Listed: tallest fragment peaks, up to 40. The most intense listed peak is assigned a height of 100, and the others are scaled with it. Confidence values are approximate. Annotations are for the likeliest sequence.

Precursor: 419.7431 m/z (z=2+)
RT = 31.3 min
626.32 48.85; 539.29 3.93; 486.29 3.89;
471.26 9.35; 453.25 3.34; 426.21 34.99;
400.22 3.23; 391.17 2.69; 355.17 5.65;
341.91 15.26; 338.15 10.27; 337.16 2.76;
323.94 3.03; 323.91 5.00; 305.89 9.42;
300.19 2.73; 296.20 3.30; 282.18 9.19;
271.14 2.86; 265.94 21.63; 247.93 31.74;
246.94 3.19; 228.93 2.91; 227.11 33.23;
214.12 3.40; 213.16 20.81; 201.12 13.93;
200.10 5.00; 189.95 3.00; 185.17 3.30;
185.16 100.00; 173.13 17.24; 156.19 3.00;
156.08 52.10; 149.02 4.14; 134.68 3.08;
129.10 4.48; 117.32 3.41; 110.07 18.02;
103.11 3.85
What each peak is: 185.16 a2; 156.08 y1; 626.32 y6; 426.21 y4; 227.11 y2; 213.16 b2; 110.07 immonium H; 173.13 internal-LS-CO; 201.12 internal-LS; 338.15 y3-NH3; 282.18 b3-H2O; 355.17 y3; 200.10 internal-AQ; 539.29 y5; 400.22 internal-SIAQ; 271.14 internal-AQA; 337.16 y3-H2O; 300.19 b3
Best candidate: VLSIAQAH (prob. 99%)
Mods: none
Calculated mass: 837.4709 Da
Precursor mass error: +0.9 ppm
Backbone bonds with an ion: 6 of 7
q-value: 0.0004
Protein: Monocyte differentiation antigen CD14 (CD14, P08571)
Position in protein: 174-181
Taxon: Homo sapiens
Observed mass: 837.472 Da
Termini: one end was not made by the enzyme

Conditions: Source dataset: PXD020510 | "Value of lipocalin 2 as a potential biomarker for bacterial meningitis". In terms of species, the sample is from Homo sapiens. Recorded for this sample: material: cerebrospinal fluid. enzyme=trypsin. The instrument was Q Exactive HF.